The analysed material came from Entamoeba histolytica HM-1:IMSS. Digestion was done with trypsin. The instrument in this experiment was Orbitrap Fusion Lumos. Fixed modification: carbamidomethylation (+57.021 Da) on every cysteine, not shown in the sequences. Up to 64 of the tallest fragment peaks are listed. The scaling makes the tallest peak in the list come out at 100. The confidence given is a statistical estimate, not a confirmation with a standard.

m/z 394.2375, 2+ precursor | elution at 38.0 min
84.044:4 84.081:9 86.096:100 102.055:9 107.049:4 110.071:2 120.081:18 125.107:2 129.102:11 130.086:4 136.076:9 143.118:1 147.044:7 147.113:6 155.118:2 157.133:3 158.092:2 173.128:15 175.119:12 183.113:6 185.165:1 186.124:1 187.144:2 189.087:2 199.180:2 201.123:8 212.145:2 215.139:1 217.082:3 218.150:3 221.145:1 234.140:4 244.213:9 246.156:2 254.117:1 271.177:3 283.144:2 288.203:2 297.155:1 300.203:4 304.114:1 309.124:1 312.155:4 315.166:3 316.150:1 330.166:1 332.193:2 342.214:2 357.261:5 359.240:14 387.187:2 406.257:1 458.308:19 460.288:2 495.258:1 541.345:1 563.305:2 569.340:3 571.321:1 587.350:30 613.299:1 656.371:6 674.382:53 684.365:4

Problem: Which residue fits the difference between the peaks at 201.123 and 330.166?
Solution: With a residue mass of 129.043, glutamate (E) matches the gap of 129.043.

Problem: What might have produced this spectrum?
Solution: {"LSEVAIR": "high"}

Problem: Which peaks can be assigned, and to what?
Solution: 86.10 = Imm-L/I, 674.38 = y6, 587.35 = y5, 458.31 = y4, 173.13 = a2, 359.24 = y3, 175.12 = y1, 102.06 = Imm-E, 201.12 = b2, 183.11 = b2-18, 656.37 = y6-18, 84.04 = Imm-E-18, 312.16 = b3-18, 217.08 = internal-SE, 271.18 = y2-17, 569.34 = y5-18, 288.20 = y2, 342.21 = y3-17, 158.09 = y1-17, 189.09 = internal-SE-28, 387.19 = internal-SEVA, 330.17 = b3, 221.15 = y4-17^2, 316.15 = internal-SEV

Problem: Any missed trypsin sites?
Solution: Count: 0.

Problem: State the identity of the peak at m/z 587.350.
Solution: Peak m/z 587.350 -> y5: the last 5 residues (EVAIR), charge 1+.